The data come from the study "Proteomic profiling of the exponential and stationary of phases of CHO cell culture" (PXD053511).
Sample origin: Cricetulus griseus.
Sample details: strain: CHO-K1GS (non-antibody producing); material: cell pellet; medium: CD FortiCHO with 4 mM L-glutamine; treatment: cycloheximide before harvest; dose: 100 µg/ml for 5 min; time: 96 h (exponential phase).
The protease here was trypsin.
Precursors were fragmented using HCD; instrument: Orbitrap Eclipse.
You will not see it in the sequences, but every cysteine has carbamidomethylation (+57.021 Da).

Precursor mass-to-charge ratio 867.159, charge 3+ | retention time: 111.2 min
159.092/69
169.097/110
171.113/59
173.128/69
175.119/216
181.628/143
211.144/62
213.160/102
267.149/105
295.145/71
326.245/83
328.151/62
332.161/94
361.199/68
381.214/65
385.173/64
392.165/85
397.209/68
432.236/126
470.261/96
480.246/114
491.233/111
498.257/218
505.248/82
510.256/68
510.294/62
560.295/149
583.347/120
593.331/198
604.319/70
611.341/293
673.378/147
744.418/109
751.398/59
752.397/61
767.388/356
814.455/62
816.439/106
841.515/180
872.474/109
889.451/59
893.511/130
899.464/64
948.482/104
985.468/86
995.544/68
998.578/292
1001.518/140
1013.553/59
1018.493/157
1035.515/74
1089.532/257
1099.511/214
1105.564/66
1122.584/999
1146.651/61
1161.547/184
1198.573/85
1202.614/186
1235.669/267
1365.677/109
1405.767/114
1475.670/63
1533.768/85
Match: IPMYVPIPVKVDTGTFPITEIIR (0.90)
PTMs: none; Formula: C123H199N27O32S; Theoretical neutral mass: 2598.4495 Da; Cleavages seen: 7 of 22; Neutral mass: 2598.455 Da; Order not shown by the fragments: I1-P2, M3-Y4, P6-I7, P8-T13, G14-F16, P17-I22
Explained peaks: y1 at 175.119 | b2 at 211.144 | b4 at 505.248 | b5 at 604.319 | b7 at 814.455 | y7 at 841.515 | y16++ at 893.511 | y18++ at 998.578 | y10 at 1146.651
Likely interfering peptide: VLILDEATSALDAQCEQALQAWR, 3+, precursor 867.77. Ions: b2 at 213.160 | b3 at 326.245 | y2 at 361.199 | y3 at 432.236 | y4 at 560.295 | y5 at 673.378 | y6 at 744.418 | y7 at 872.474 | y8 at 1001.518 | b10 at 1013.553 | y9 at 1161.547 | y12 at 1475.670